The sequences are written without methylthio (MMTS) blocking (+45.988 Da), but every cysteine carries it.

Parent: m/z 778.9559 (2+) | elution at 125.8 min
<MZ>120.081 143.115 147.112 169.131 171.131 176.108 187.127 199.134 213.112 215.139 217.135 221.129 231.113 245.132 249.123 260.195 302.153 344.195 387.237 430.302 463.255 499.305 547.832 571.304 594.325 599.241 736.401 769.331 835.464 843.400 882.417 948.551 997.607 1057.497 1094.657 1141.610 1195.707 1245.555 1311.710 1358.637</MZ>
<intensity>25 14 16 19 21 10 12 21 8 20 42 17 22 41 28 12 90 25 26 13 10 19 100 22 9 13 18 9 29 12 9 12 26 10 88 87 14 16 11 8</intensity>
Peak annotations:
120.081,imm F
147.112,y1
215.139,int. TI
221.129,a2
231.113,b2-H2O
249.123,b2
260.195,y2
344.195,b3-H2O
430.302,y4
463.255,b4
499.305,y10 2+
547.832,y11 2+
594.325,int. PPTAQV
997.607,y10
1094.657,y11
1195.707,y12
Proposed peptides:
#1 FTITPPTAQVAAVLK - 0.99
Formula: C73H121N17O20
Matched intensity: 44%
Bonds covered: 7 of 14
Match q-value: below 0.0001
Precursor neutral mass: 1555.897 Da
Order not fixed by the main ion series: F1-T2, P6-A11, A12-V13
Another precursor seems to contribute: VVIGMDVAASEFYR, 2+, precursor 778.89. Ions: y7 843.400, y9 1057.497, y11 1245.555, y12 1358.637

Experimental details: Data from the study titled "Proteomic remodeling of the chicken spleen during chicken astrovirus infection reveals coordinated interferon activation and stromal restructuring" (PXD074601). Source organism: Gallus gallus. Sample details: strain: specific-pathogen-free White Leghorn; material: spleen; time: 4 days post-infection. Proteins were subjected to digestion with trypsin. For these measurements the instrument was Q Exactive.